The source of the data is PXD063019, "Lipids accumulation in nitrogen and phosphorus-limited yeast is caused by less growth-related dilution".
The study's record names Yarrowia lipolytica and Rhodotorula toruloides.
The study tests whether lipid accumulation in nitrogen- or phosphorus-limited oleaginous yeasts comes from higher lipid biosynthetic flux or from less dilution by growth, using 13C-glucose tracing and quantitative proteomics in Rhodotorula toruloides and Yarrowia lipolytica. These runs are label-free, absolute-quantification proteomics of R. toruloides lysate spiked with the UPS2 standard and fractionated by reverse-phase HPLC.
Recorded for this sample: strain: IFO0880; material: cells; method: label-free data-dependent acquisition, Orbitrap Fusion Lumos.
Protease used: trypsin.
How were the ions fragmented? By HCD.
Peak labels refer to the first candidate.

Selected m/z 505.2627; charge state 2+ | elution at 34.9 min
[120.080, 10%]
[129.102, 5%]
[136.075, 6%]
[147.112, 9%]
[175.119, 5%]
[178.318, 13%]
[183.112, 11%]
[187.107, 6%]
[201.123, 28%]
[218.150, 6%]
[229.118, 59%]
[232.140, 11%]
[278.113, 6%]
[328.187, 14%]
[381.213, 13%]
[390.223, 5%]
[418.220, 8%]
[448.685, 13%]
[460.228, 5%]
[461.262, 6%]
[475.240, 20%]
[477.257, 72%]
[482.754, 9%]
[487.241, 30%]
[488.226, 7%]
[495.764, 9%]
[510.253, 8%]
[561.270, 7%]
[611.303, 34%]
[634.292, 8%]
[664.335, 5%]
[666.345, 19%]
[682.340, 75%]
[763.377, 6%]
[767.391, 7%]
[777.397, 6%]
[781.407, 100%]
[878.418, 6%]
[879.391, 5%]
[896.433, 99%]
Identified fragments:
y1 +K: 147.11
y2 +A: 218.15
y3 +Y: 381.21
y4 +E: 510.25
y5 +T: 611.30
y6 +A: 682.34
y7 +V: 781.41
y8 +D: 896.43
b2 +ID: 229.12
b3 +V: 328.19
y1-H2O: 129.10
y6-H2O: 664.34
y8-H2O: 878.42
a2: 201.12
Y immonium: 136.08
Match: IDVATEYAK
Posterior probability: 0.99
Mods: none
Elemental formula: C45H72N10O16
Theoretical neutral mass: 1008.5128 Da
Observed mass: 1008.511 Da